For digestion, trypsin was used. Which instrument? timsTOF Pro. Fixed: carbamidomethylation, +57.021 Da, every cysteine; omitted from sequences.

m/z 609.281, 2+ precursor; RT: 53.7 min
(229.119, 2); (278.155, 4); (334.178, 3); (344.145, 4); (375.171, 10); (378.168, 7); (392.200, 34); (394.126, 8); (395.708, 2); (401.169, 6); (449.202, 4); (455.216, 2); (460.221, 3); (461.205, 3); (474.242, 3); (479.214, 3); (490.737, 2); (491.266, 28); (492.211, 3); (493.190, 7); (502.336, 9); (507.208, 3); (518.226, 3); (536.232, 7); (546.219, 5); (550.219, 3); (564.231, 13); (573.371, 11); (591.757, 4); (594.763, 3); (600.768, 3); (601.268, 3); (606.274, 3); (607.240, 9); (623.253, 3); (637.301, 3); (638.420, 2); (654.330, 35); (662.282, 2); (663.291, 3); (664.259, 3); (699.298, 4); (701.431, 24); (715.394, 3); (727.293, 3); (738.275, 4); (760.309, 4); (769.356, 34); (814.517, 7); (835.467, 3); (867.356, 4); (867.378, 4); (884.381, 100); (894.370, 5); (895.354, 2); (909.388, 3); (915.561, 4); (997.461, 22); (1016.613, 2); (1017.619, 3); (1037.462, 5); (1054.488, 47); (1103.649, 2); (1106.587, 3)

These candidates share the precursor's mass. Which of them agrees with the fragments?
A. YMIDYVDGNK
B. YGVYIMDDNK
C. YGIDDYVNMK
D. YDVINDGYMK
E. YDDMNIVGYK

The answer is C, YGIDDYVNMK.

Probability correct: 0.99
Peaks accounted for:
y2: 278.155
y3: 392.200
y4: 491.266
y5: 654.330
y6: 769.356
y7: 884.381
y8: 997.461
y9: 1054.488
b3: 334.178
b4: 449.202
b5: 564.231
b6: 727.293
y3-NH3: 375.171
y4-NH3: 474.242
y5-NH3: 637.301
y7-NH3: 867.356
y9-NH3: 1037.462
b5-H2O: 546.219
a5: 536.232
a6: 699.298
precursor-NH3++: 600.768
ID internal: 229.119
IDD internal: 344.145
DYV internal: 378.168
DDY internal: 394.126
GIDD internal: 401.169
DYVN internal: 492.211
DDYV internal: 493.190
IDDY internal: 507.208
precursor-NH3++ iso1: 601.268